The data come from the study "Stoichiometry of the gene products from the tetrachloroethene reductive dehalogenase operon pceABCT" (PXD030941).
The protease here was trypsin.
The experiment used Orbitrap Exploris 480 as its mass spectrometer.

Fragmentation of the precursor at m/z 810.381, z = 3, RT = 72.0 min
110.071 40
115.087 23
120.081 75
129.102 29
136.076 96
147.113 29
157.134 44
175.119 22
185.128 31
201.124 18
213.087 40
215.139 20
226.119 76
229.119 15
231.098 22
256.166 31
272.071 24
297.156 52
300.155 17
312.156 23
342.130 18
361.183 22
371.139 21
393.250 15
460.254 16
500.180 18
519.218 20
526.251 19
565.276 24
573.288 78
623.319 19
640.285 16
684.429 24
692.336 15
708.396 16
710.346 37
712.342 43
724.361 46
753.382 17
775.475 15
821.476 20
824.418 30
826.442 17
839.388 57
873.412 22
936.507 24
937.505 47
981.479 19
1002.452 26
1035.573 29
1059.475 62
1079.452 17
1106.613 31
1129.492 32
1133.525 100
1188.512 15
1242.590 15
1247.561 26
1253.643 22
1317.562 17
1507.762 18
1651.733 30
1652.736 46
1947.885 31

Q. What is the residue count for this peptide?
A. The peptide has 21 residues.

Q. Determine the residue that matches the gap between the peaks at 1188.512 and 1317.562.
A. Delta = 129.050; match: glutamate (E) (residue mass 129.043).

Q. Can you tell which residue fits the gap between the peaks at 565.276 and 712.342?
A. The interval measures 147.066 and matches phenylalanine (F), residue mass 147.068.

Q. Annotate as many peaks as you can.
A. [(175.119, "y1 +R"), (361.183, "y3 +GE"), (460.254, "y4 +V"), (623.319, "y5 +Y"), (724.361, "y6 +T"), (839.388, "y7 +D"), (1002.452, "y8 +Y"), (1059.475, "y9 +G"), (1188.512, "y10 +E"), (1317.562, "y11 +E"), (565.276, "b5"), (712.342, "b6 +F"), (981.479, "b9-H2O"), (110.071, "imm H"), (120.081, "imm F"), (136.076, "imm Y")]

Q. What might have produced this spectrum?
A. ANIHEFISSLEEGYDTYVGER (prob. 99%)

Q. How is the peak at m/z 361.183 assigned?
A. You are looking at y3 at m/z 361.183, which corresponds to the last 3 residues (GER), charge 1+.